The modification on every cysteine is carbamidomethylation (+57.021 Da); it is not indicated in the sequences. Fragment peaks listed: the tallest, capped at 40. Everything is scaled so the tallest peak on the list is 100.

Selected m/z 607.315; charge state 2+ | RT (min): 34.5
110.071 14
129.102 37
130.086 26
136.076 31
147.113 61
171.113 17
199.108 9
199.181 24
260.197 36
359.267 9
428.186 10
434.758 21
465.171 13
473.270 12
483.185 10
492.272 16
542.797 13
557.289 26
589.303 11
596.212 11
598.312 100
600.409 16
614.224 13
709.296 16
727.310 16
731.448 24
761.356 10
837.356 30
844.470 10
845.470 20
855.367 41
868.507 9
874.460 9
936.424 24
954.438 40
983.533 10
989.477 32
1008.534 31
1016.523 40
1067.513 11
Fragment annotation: 110.071 [imm H] | 129.102 [y(1)-H2O] | 130.086 [y(1)-NH3] | 147.113 [y(1)] | 260.197 [y(2)] | 359.267 [y(3)] | 428.186 [b(7) 2+] | 434.758 [y(7) 2+] | 465.171 [b(4)-H2O] | 483.185 [b(4)] | 492.272 [y(8) 2+] | 542.797 [y(9) 2+] | 596.212 [b(5)-H2O] | 598.312 [precursor-H2O 2+] | 600.409 [y(5)] | 614.224 [b(5)] | 709.296 [b(6)-H2O] | 727.310 [b(6)] | 731.448 [y(6)] | 837.356 [b(7)-H2O] | 855.367 [b(7)] | 868.507 [y(7)] | 936.424 [b(8)-H2O] | 954.438 [b(8)] | 983.533 [y(8)] | 1067.513 [b(9)]
Best match: ETDHMLQVLK - confident, 99%
Chemical formula: C52H88N14O17S
Bond coverage: 9 of 9
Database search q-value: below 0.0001
Source protein: Utrophin (Utrn, E9Q6R7)
Residues: 1341-1350
Organism: Mus musculus
Order not shown by the fragments: none

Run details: The sample material stems from Mus musculus. The sample: material: primary myoblasts; genotype: floxed control (Tnf flox); time: 2 days differentiation; extract: nuclear protein fraction. The protease here was trypsin. Measured on Orbitrap Exploris 480 (HCD).